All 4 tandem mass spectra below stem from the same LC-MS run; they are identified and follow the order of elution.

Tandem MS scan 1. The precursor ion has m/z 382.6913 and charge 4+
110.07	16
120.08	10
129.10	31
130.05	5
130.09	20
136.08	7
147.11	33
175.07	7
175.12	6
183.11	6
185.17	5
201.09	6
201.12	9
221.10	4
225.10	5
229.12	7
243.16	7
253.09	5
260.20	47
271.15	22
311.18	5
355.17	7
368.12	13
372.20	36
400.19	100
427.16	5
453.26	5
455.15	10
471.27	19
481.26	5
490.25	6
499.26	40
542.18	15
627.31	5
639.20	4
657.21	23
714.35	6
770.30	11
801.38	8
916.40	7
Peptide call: RGGEVLDSSHDDIK
Probability correct: 0.99
Not ruled out: none in contention
Precursor error: +2.3 ppm; Stretches of unproven order: R1-G3
Annotation:
110.07	16	H immonium
120.08	10	none
129.10	31	y1-18
130.05	5	none
130.09	20	y1-17
136.08	7	none
147.11	33	y1
175.07	7	internal SS
175.12	6	none
183.11	6	none
185.17	5	none
201.09	6	none
201.12	9	internal EV-28
221.10	4	none
225.10	5	internal SH
229.12	7	internal EV
243.16	7	a3
253.09	5	internal HD
260.20	47	y2
271.15	22	b3
311.18	5	none
355.17	7	none
368.12	13	internal HDD
372.20	36	a4
400.19	100	b4
427.16	5	internal DSSH
453.26	5	none
455.15	10	internal SHDD
471.27	19	a5
481.26	5	none
490.25	6	y4
499.26	40	b5
542.18	15	none
627.31	5	y5
639.20	4	none
657.21	23	none
714.35	6	y6
770.30	11	none
801.38	8	y7
916.40	7	y8

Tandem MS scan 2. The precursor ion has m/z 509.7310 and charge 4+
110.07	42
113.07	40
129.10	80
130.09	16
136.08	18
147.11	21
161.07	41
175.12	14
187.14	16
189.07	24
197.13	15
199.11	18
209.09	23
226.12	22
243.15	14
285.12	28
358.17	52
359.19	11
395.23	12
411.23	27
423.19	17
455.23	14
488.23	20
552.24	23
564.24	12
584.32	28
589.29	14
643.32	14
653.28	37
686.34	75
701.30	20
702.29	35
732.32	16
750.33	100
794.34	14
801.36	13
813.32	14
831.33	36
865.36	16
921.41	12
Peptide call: NKDERYDHLDPTEM[Oxidation]EK
Probability correct: 0.99
Not ruled out: none in contention
Precursor error: -0.2 ppm; Stretches of unproven order: N1-K2, E4-R5, Y6-D7, H8-L9, M14-E15
Annotation:
110.07	42	H immonium
113.07	40	b2-18(2+)
129.10	80	y1-18
130.09	16	y1-17
136.08	18	Y immonium
147.11	21	y1
161.07	41	none
175.12	14	none
187.14	16	none
189.07	24	none
197.13	15	none
199.11	18	internal PT
209.09	23	none
226.12	22	b2-17
243.15	14	b2
285.12	28	none
358.17	52	b3
359.19	11	y3-64
395.23	12	none
411.23	27	none
423.19	17	y3
455.23	14	none
488.23	20	y4-64
552.24	23	y4
564.24	12	internal DERY
584.32	28	none
589.29	14	y5-64
643.32	14	b5
653.28	37	y5
686.34	75	y6-64
701.30	20	none
702.29	35	none
732.32	16	y6-18
750.33	100	y6
794.34	14	none
801.36	13	y7-64
813.32	14	none
831.33	36	none
865.36	16	y7
921.41	12	b7

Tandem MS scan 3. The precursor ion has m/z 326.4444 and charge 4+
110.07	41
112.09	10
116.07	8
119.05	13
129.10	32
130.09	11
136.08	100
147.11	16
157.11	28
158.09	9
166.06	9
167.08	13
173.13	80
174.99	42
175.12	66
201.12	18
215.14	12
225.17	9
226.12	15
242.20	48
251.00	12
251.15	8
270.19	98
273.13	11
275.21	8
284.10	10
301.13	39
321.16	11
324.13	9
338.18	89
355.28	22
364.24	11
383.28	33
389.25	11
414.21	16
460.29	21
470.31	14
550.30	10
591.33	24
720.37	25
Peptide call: RLLSLEMANKK
Probability correct: 0.99
Not ruled out: none in contention
Precursor error: -0.3 ppm; Stretches of unproven order: R1-L2
Annotation:
110.07	41	none
112.09	10	R-17 immonium
116.07	8	none
119.05	13	none
129.10	32	y1-18
130.09	11	y1-17
136.08	100	none
147.11	16	y1
157.11	28	none
158.09	9	none
166.06	9	none
167.08	13	none
173.13	80	none
174.99	42	none
175.12	66	none
201.12	18	none
215.14	12	none
225.17	9	none
226.12	15	none
242.20	48	a2
251.00	12	none
251.15	8	none
270.19	98	b2
273.13	11	none
275.21	8	y2
284.10	10	none
301.13	39	none
321.16	11	none
324.13	9	none
338.18	89	none
355.28	22	a3
364.24	11	none
383.28	33	b3
389.25	11	y3
414.21	16	none
460.29	21	y4
470.31	14	b4
550.30	10	none
591.33	24	y5
720.37	25	y6

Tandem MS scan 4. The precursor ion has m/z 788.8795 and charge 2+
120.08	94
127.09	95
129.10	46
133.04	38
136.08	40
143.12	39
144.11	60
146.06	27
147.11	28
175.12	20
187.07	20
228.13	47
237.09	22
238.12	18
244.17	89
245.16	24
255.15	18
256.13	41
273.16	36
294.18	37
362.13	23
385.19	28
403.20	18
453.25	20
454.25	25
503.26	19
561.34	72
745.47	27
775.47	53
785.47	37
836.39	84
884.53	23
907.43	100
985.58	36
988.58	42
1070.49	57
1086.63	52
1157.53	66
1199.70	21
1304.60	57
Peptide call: [Carbamyl]-KTFSYAGFEMQPK
Probability correct: 0.90
Not ruled out: K[Carbamyl]TFSYAGFEMQPK (0.05)
Too few site-determining ions to place the modification firmly.
Precursor error: +3.3 ppm; Stretches of unproven order: K1-T2, G7-E9, M10-Q11
Annotation, assuming the first:
120.08	94	F immonium
127.09	95	none
129.10	46	y1-18
133.04	38	none
136.08	40	Y immonium
143.12	39	none
144.11	60	a1
146.06	27	none
147.11	28	y1
175.12	20	none
187.07	20	none
228.13	47	none
237.09	22	none
238.12	18	none
244.17	89	y2
245.16	24	a2
255.15	18	b2-18
256.13	41	b2-17
273.16	36	b2
294.18	37	none
362.13	23	none
385.19	28	none
403.20	18	b3-17
453.25	20	none
454.25	25	none
503.26	19	y4
561.34	72	none
745.47	27	none
775.47	53	none
785.47	37	none
836.39	84	y7
884.53	23	none
907.43	100	y8
985.58	36	none
988.58	42	none
1070.49	57	y9
1086.63	52	none
1157.53	66	y10
1199.70	21	none
1304.60	57	y11

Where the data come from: This one is from Homo sapiens. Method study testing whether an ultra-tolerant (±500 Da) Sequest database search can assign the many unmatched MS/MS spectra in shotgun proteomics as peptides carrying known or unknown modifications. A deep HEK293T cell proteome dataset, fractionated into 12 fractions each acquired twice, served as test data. The proteins were cleaved with trypsin. Peptides were fragmented with HCD.